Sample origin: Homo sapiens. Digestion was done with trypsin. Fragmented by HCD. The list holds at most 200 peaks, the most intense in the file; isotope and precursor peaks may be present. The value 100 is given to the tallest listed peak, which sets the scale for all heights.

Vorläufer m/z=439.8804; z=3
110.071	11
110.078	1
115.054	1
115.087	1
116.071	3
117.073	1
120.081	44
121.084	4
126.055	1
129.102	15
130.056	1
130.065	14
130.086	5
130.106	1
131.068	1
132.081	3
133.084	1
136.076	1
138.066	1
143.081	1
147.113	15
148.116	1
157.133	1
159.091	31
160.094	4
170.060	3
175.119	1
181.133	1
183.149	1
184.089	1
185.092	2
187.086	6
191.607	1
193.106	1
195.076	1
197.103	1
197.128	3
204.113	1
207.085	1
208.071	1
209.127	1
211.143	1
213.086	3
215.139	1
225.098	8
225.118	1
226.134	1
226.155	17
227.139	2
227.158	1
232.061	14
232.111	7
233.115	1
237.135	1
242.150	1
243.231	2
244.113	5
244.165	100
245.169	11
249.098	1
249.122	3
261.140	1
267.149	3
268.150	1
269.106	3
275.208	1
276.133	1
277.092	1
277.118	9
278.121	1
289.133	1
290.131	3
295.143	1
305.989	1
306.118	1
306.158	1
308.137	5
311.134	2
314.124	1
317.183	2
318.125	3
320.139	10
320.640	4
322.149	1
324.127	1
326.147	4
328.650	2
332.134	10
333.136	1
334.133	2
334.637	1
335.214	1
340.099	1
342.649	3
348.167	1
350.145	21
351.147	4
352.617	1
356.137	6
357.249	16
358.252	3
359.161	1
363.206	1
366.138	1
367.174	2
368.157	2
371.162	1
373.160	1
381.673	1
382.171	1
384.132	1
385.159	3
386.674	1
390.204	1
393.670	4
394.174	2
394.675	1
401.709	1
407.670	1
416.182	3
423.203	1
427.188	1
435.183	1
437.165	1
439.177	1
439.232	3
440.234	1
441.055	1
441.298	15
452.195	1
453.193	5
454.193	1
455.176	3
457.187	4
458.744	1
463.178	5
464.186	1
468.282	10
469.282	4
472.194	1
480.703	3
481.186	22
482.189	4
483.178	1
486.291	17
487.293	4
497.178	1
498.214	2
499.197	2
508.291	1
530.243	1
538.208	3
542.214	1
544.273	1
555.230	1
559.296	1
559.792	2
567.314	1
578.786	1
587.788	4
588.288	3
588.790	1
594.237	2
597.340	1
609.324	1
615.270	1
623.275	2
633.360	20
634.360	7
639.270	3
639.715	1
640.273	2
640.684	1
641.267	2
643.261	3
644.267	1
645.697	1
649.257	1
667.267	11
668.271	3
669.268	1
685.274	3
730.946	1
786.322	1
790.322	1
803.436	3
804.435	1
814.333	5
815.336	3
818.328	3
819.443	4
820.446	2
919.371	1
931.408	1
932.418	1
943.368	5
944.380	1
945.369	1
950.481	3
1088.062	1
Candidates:
- (+42.01)-TSHMWFEIPK: 99%
Elemental formula: C62H88N14O16S
Calculated monoisotopic mass: 1316.6223 Da
Mass error: -2.3 ppm
Explained intensity: 67%
Neutral mass: 1316.619 Da
Residues the ladder does not order: none
Fragment ions:
ion	m/z
y1	147.113
y2	244.165
y3	357.249
y4	486.291
y5	633.360
y5^2+	317.183
y6	819.443
y7	950.481
y8^2+	544.273
y9^2+	587.788
b3	368.157
b4	499.197
b5	685.274
y1-H2O	129.102
y1-NH3	130.086
y2-H2O	226.155
y2-NH3	227.139
y4-H2O	468.282
y6-NH3^2+	401.709
y9-H2O^2+	578.786
b2-H2O	213.086
b3-H2O	350.145
b4-H2O	481.186
b5-H2O	667.267
b5-H2O^2+	334.133
b6-H2O	814.333
b6-H2O^2+	407.670
b7-H2O	943.368
b7-H2O^2+	472.194
a1	116.071
internal-IP-CO	183.149
internal-SH-CO	197.103
internal-SH-H2O	207.085
internal-IP	211.143
internal-SH	225.098
internal-FE-CO	249.122
internal-HM	269.106
internal-FE	277.118
internal-MW-CO	290.131
internal-MW	318.125
internal-SHM	356.137
internal-FEI	390.204
internal-SHMW	542.214
internal-MWFE	594.237
imm H	110.071
imm F	120.081
imm W	159.091
a1 iso1	117.073
imm F iso1	121.084
y1 iso1	148.116
imm W iso1	160.094
y2-H2O iso1	227.158
y2 iso1	245.169
internal-FE iso1	278.121
b5-H2O^2+ iso1	334.637
b3-H2O iso1	351.147
y3 iso1	358.252
y4-H2O iso1	469.282
b4-H2O iso1	482.189
y4 iso1	487.293
y9^2+ iso1	588.288
y9^2+ iso2	588.790
y5 iso1	634.360
b5-H2O iso1	668.271
b6-H2O iso1	815.336
y6 iso1	820.446
b7-H2O iso1	944.380